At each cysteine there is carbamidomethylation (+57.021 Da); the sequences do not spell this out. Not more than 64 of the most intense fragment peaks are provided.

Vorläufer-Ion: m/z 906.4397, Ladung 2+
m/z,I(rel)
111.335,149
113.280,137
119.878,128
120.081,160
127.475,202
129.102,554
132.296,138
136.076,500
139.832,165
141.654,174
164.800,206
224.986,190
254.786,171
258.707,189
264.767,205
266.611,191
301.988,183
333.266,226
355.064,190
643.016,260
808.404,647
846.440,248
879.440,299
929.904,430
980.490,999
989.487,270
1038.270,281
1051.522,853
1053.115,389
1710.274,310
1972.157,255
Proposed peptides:
  KAM(ox)LDWAEGSLYQQR: 60%
  anything else: 40%
Ions assigned:
Y immonium	136.076
y(8)	980.490
y(9)	1051.522

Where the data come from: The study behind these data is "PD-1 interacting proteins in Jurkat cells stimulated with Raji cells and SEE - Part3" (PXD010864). The sample was obtained from Homo sapiens. Affinity purification-mass spectrometry of Twin-Strep-tagged PD-1 expressed in Jurkat T cells to define the PD-1 interactome after contact with Raji B cells, with or without PD-L1 and the superantigen SEE. Cells were lysed before or 2 and 5 min after contact, with untagged PD-1 Jurkat cells as specificity controls, in three biological replicates. The runs here are peak lists from data-dependent runs used for spectral library building. Experimental condition: strain: Jurkat T cells with Raji B cells; material: cell lysate; extract: Strep-Tactin affinity purification of PD-1 complexes. enzyme=trypsin. The data come from Orbitrap Fusion Lumos. The peak lists were processed by MaxQuant, which moves fragments of known charge to their 1+ m/z.